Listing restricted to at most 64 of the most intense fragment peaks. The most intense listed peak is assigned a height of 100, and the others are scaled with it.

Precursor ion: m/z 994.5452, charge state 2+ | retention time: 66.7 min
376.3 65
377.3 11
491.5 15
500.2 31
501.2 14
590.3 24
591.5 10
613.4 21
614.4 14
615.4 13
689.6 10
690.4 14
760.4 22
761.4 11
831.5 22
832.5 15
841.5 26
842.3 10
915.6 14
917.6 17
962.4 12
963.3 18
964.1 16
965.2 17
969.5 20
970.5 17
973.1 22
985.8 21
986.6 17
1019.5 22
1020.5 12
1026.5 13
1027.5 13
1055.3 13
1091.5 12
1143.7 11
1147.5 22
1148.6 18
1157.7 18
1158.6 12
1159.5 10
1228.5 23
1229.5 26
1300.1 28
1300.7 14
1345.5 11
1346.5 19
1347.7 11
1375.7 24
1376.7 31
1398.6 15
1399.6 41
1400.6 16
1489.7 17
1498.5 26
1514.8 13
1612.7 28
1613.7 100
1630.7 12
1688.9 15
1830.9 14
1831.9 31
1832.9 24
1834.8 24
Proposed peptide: (tmt)-AAQLC(nem)GAGMAAVVDK(tmt)
Confidence in the match: confident
Alternative assignments: none
Modified residues: a TMT 6/10/11-plex tag on the N-terminus, N-ethylmaleimide on C5 and a TMT 6/10/11-plex tag on K15
Molecular formula: C80[13C]8H148N20[15N]2O25S2
Backbone bonds with an ion: 9 of 14
Protein match: Hexokinase-2 (Hk2, O08528)
Residues: 830-844
Fragment matches: 376.3 [y1], 377.3 [y1 isotope], 500.2 [b3], 501.2 [b3 isotope], 590.3 [y3], 591.5 [y3 isotope], 613.4 [b4], 760.4 [y5], 761.4 [y5 isotope], 831.5 [y6], 832.5 [y6 isotope], 841.5 [b5], 842.3 [b5 isotope], 962.4 [y7], 969.5 [b7], 985.8 [p-H2O^2], 1019.5 [y8], 1020.5 [y8 isotope], 1026.5 [b8], 1147.5 [y10], 1148.6 [y10 isotope], 1157.7 [b9], 1158.6 [b9 isotope], 1228.5 [b10], 1375.7 [y11], 1398.6 [b12], 1612.7 [b14]

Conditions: The sample was taken from Mus musculus. Proteins were subjected to digestion with trypsin. Run on LTQ Orbitrap Velos, fragmented with CID. Fragment m/z values are accurate only to about 0.5.